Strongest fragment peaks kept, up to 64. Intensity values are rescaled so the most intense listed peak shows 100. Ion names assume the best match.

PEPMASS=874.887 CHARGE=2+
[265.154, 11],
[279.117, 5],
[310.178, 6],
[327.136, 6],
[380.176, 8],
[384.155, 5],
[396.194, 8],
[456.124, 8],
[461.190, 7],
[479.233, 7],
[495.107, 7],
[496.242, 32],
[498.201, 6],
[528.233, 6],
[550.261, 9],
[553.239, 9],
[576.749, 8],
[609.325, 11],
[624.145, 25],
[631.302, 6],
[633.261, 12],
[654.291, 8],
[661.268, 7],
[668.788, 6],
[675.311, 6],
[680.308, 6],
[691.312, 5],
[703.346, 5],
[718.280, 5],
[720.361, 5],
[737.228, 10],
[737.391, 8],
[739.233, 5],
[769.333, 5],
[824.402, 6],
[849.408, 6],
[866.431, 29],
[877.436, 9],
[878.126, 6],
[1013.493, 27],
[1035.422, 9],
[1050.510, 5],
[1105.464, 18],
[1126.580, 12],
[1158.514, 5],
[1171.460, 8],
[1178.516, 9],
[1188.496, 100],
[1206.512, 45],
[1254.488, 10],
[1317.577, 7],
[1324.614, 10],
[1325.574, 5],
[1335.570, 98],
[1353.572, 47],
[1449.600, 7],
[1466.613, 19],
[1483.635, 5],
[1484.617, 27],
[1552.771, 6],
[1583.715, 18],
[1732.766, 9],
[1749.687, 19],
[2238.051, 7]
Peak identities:
265.154	y(2) +VF
396.194	y(3) +M
327.136	b(2) +YY
384.155	b(3) +G
498.201	b(5) +GG
661.268	b(6) +Y
718.280	b(7) +G
1105.464	b(11)
1206.512	b(12) +T
1353.572	b(13) +F
1484.617	b(14) +M
1583.715	b(15) +V
1013.493	y(9)-H2O
1188.496	b(12)-H2O
1335.570	b(13)-H2O
1466.613	b(14)-H2O
1178.516	a(12)
279.117	int(FM)
479.233	int(TFMV)
Putative peptide: YYGGGYGSTQATFMVF
How sure: 0.99
Lower-ranked matches: none in contention
Mods: none
Molecular formula: C82H109N17O24S
Calculated mass: 1747.7552 Da
Intensity explained: 54%
Measured neutral mass: 1747.759 Da
Peptide ends: one end was not made by the enzyme
Order not fixed by the main ion series: S8-A11

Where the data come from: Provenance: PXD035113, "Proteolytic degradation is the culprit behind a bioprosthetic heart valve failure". Sample origin: Homo sapiens. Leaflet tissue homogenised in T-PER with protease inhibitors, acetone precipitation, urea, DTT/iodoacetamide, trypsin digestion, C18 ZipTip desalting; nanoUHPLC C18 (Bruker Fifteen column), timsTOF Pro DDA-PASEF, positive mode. Proteolysis: trypsin.